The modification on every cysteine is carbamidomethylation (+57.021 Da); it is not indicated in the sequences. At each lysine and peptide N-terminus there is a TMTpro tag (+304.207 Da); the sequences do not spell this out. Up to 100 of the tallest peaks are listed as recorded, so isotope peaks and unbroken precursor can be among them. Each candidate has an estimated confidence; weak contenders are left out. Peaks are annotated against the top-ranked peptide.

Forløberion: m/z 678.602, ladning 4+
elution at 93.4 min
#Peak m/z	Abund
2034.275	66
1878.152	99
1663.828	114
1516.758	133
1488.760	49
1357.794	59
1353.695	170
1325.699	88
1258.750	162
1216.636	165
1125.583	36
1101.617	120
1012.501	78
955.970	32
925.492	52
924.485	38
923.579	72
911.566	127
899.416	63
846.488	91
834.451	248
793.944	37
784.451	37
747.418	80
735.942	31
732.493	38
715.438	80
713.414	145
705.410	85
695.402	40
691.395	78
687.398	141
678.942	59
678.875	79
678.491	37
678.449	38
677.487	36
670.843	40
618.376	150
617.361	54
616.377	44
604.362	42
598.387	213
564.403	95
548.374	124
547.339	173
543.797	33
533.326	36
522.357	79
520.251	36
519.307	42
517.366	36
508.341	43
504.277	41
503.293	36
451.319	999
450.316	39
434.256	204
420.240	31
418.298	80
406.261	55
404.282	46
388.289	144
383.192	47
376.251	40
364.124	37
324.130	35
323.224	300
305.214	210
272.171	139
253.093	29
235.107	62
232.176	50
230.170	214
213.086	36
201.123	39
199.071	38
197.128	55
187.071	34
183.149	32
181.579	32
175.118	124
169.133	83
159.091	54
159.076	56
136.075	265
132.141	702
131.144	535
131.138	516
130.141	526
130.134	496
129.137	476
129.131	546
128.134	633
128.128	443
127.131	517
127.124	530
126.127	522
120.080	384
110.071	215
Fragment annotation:
451.319,y1
598.387,y2
713.414,y3
784.451,y4
434.256,b1
547.339,b2
618.376,b3
705.410,b4
834.451,b5
1101.617,b8
1216.636,b9
1353.695,b10
1516.758,b11
1663.828,b12
695.402,y3-H2O
670.843,y8-H2O(2+)
687.398,b4-H2O
406.261,a1
1325.699,a10
1488.760,a11
159.076,AS internal
169.133,PV-CO internal
187.071,AD internal
197.128,PV internal
253.093,DH internal
324.130,ADH internal
383.192,PVAD internal
520.251,PVADH internal
110.071,imm(H)
120.080,imm(F)
136.075,imm(Y)
305.214,tag ion
126.127,reporter
127.124,reporter
127.131,reporter
128.128,reporter
128.134,reporter
129.131,reporter
129.137,reporter
130.134,reporter
130.141,reporter
131.138,reporter
131.144,reporter
132.141,reporter
Plausible peptides:
#1 EIASEPVADHYFYTADFK - 0.99
Modified residues: only the fixed ones | Formula: C114[13C]14H185N23[15N]4O37 | Theoretical neutral mass: 2710.3776 Da | Backbone bonds with an ion: 14 of 17 | Source protein: Matrilin-1 (Matn1, P51942) | Residues: 425-442 | Observed mass: 2710.379 Da

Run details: The sample analysed here came from Mus musculus. Recorded for this sample: material: chondrocytes; extract: total protein (unenriched); fraction: 10. Digestion was done with trypsin. The instrument used was Orbitrap Fusion Lumos.